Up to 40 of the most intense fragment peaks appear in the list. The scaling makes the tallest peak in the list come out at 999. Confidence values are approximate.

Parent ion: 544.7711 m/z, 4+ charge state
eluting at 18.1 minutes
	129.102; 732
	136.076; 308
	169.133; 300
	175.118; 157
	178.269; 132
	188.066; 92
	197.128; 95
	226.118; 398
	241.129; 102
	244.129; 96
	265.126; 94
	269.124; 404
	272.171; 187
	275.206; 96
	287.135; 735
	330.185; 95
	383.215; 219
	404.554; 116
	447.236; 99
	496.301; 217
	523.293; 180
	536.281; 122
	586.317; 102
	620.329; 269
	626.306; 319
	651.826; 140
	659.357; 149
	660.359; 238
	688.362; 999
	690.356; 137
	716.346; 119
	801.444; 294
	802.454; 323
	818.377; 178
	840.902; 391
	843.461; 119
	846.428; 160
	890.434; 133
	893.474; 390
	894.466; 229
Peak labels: 175.12 = y1, 383.22 = y3, 496.30 = y4, 659.36 = y5, 330.19 = y5++, 893.47 = y7, 447.24 = y7++, 890.43 = y15++, 626.31 = y16+++, 840.90 = b15++, 272.17 = a3, 136.08 = immonium Y
Interpretation: GNKPVSYEEAHAPHYIAHR (confidence 0.90)
Elemental formula: C97H142N30O28; Calculated monoisotopic mass: 2175.0610 Da; Mass error: -2.6 ppm; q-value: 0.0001; From protein: Small ribosomal subunit protein uS3m (Mrps24, Q9CQV5); Residues: 47-65; Protein's organism: Mus musculus; Precursor neutral mass: 2175.055 Da; Stretches of unproven order: G1-K3, V5-A12, P13-H14, A17-H18

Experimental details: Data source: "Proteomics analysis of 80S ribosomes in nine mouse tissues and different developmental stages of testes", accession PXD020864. The sample is from Mus musculus. Experimental condition: material: liver; time: adult; extract: 80S ribosome (monosome) proteins. Digest: trypsin. Instrument and fragmentation method: Orbitrap Fusion Lumos, HCD.